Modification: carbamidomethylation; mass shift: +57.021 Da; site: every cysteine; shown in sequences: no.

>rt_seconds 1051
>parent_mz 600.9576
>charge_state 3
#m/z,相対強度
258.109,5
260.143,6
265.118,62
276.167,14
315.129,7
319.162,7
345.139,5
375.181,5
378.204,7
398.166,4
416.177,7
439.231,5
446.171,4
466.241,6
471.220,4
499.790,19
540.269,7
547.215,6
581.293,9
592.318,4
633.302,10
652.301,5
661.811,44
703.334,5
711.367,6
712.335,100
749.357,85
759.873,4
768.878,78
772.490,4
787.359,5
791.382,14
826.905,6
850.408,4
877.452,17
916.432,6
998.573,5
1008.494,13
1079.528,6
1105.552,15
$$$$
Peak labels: 258.11 [internal-GEA]; 260.14 [internal-MK]; 265.12 [b2]; 315.13 [internal-GGEA]; 345.14 [internal-TGGE]; 375.18 [y7++]; 378.20 [b3]; 439.23 [y8++]; 466.24 [y4]; 540.27 [y10++]; 633.30 [y12++]; 652.30 [y6]; 661.81 [y13++]; 703.33 [y14-H2O++]; 712.34 [y14++]; 749.36 [y7]; 759.87 [y15-H2O++]; 768.88 [y15++]; 850.41 [y16++]; 877.45 [y8]; 1008.49 [y9]; 1079.53 [y10]
ID: TYITGGEAMKPGEYAGR
Match confidence: near certain, 99%
Other candidates: nothing close
Modified residues: none
Explained intensity: 78%
Bonds covered: 11 of 16
Taxon: Myxococcus xanthus
Neutral mass: 1799.851 Da

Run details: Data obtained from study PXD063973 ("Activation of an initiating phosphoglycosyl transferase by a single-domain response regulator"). Organism(s): Myxococcus xanthus DK 1622. Recorded for this sample: strain: DK1622 background; material: cells. The digesting enzyme was trypsin. The fragmentation method was HCD, and the measurements were made on Orbitrap Exploris 480.